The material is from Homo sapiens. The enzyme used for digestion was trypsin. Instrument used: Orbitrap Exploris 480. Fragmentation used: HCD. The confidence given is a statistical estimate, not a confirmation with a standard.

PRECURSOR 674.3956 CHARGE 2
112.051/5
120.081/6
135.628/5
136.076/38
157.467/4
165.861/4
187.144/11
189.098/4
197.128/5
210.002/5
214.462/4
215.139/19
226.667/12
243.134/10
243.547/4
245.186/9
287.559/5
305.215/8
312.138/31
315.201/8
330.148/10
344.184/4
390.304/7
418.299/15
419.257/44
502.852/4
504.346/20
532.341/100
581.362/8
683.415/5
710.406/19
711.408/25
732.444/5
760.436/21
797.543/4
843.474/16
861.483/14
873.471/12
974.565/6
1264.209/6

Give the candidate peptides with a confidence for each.
  (tmtpro)-NIPMTLELL (confidence 99%)

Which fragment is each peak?
245.186 y2, 419.257 b1, 532.341 b2, 760.436 b4, 861.483 b5, 974.565 b6, 843.474 b5-H2O, 504.346 a2, 732.444 a4, 187.144 internal TL-CO, 197.128 internal TL-H2O, 215.139 internal TL, 243.134 internal LE, 312.138 internal PMT-H2O, 330.148 internal PMT, 344.184 internal TLE, 305.215 tag ion

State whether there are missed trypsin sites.
Missed cleavages: none.

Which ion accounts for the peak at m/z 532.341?
Assignment for m/z 532.341: b2, i.e. the first 2 residues (NI), charge 1+.

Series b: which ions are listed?
b1, b2, b4, b5 and b6.